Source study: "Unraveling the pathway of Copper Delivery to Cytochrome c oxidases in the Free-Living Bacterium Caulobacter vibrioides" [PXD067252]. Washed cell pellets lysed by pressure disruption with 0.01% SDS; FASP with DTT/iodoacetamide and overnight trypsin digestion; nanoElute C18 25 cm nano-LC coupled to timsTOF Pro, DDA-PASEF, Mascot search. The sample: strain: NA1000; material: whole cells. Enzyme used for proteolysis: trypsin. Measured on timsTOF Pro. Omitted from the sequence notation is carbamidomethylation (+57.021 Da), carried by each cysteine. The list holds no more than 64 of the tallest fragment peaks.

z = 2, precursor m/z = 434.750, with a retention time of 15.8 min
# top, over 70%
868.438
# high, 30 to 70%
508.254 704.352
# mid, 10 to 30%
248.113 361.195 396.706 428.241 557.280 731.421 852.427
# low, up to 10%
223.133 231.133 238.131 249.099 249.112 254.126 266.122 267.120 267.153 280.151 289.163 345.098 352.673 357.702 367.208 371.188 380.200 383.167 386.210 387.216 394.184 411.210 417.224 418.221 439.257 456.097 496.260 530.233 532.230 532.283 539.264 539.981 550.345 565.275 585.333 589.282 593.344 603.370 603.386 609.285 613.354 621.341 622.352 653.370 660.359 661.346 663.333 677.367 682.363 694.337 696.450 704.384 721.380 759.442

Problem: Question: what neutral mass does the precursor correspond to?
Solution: Taking the proton mass 1.00728 off the m/z and then multiplying by 2 gives 867.485 Da.

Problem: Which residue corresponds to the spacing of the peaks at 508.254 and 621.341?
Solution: The spacing comes out at 113.087. That corresponds to leucine or isoleucine (L/I), residue mass 113.084.

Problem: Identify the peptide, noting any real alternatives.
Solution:
- HQIQ(+0.98)ITK [0.95]

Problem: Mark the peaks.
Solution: y5 at 603.370 | y6 at 731.421 | b2 at 266.122 | b4 at 508.254 | b5 at 621.341 | y2-17 at 231.133 | y6-17^2+ at 357.702 | b2-18 at 248.113 | b2-17 at 249.099 | b3-18 at 361.195 | b6-18 at 704.384 | a2 at 238.131 | a5 at 593.344

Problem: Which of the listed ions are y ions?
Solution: y5 and y6.